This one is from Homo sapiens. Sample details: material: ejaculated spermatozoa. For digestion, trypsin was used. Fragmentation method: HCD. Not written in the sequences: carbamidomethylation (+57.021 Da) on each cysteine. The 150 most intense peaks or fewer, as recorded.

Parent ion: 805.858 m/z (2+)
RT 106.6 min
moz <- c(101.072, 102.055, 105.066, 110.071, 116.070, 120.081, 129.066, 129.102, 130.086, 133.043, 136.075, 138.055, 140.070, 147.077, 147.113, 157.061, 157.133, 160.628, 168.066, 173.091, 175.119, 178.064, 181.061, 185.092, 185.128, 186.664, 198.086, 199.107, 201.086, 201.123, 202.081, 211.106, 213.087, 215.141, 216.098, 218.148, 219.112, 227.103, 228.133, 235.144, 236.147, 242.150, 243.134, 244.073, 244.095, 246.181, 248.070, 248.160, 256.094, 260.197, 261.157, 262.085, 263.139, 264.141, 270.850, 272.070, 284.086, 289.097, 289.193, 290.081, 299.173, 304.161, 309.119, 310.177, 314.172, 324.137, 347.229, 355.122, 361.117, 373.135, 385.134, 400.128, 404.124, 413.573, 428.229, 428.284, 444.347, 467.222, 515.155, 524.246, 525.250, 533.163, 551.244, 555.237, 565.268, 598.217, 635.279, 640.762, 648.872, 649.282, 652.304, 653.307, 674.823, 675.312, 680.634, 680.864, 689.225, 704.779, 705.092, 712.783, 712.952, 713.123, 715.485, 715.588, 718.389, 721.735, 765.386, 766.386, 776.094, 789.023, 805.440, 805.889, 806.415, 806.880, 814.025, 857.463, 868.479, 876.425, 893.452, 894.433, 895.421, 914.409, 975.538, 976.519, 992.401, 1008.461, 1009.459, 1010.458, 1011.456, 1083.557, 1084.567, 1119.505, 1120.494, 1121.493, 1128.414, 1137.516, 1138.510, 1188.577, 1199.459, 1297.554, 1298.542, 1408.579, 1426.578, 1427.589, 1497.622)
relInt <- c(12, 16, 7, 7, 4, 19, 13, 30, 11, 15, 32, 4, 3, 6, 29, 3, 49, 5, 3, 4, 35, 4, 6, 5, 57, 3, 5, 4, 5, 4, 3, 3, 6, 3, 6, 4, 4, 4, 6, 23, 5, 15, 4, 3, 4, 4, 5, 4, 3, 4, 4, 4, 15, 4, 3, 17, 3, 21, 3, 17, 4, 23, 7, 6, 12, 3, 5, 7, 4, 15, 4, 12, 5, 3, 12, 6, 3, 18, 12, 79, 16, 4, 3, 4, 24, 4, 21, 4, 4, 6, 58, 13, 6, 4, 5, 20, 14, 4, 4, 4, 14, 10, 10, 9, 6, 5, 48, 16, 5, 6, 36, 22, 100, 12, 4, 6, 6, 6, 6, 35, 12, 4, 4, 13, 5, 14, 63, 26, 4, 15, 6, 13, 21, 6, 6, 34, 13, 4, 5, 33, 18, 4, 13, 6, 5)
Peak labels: 524.246 y4 | 1009.459 y8 | 652.304 y5 | 185.128 b2 | 157.133 a2 | 765.386 y6 | 175.119 y1 | 894.433 y7 | 1137.516 y9 | 1297.554 y10 | 136.075 Imm-Y | 1010.458 y8 isotope | 304.161 y2 | 1120.494 y9-NH3 | 635.279 y5-NH3 | 289.097 internal CQ | 467.222 y3 | 290.081 internal EC | 272.070 internal EC-H2O | 766.386 y6 isotope | 525.250 y4 isotope | 102.055 Imm-E | 242.150 internal LQ | 133.043 Imm-C(cam) | 373.135 internal QDQ[Deamidated] | 653.307 y5 isotope | 1138.510 y9 isotope | 1119.505 y9-H2O | 1426.578 y11 | 314.172 b3 | 101.072 Imm-Q | 216.098 internal QD-CO | 649.282 y10++ | 1121.493 y9-NH3 isotope | 1427.589 y11 isotope | 876.425 y7-H2O | 201.086 internal AE | 404.124 internal CQD | 1497.622 y12 | 244.095 internal QD | 1408.579 y11-H2O | 173.091 internal AE-CO | 1011.456 y8 2nd isotope | 262.085 internal EC-CO | 533.163 internal ECQD | 243.134 internal Q[Deamidated]L | 640.762 y10-NH3++ | 361.117 internal AEC | 299.173 internal LQG | 215.141 internal Q[Deamidated]L-CO
Possible identities:
  LAECQDQ[Deamidated]LQGYER (confidence 98%)
Modified residues: deamidation on Q7
Elemental formula: C66H103N19O26S
From protein: Outer dense fiber protein 2 (ODF2, Q5BJF6)
Location: 610-622
Precursor neutral mass: 1609.701 Da
Order not fixed by the main ion series: none